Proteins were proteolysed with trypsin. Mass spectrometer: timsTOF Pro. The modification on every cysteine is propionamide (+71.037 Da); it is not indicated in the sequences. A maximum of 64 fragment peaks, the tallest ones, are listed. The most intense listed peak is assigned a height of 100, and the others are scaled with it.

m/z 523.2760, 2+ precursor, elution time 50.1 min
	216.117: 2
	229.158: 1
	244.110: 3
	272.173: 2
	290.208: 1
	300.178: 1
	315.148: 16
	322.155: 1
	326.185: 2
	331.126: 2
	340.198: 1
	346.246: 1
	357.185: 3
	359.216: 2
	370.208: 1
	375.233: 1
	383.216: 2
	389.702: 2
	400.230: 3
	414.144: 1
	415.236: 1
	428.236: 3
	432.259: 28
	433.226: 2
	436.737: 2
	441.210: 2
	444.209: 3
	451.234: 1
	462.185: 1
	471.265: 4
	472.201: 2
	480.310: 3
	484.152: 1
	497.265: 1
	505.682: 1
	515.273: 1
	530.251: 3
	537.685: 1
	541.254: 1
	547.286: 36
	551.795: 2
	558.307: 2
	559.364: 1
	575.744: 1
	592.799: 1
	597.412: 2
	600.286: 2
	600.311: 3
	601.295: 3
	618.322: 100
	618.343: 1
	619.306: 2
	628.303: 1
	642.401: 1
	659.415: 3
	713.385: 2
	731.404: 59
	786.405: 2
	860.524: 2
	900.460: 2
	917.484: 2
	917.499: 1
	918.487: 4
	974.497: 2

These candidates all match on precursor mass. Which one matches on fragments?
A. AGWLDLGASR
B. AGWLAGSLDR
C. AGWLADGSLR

Option C. Counting the matched b and y ions gives 6 for A, 7 for B and 9 for C.

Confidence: firm
Identified fragments: 618.32 is y6 | 731.40 is y7 | 547.29 is y5 | 432.26 is y4 | 315.15 is b3 | 600.31 is y6-18 | 530.25 is y5-17 | 244.11 is internal GW | 428.24 is b4 | 601.30 is y6-17 | 974.50 is y9 | 713.39 is y7-18 | 331.13 is internal ADGS | 917.48 is y8 | 900.46 is y8-17 | 375.23 is y3 | 415.24 is y4-17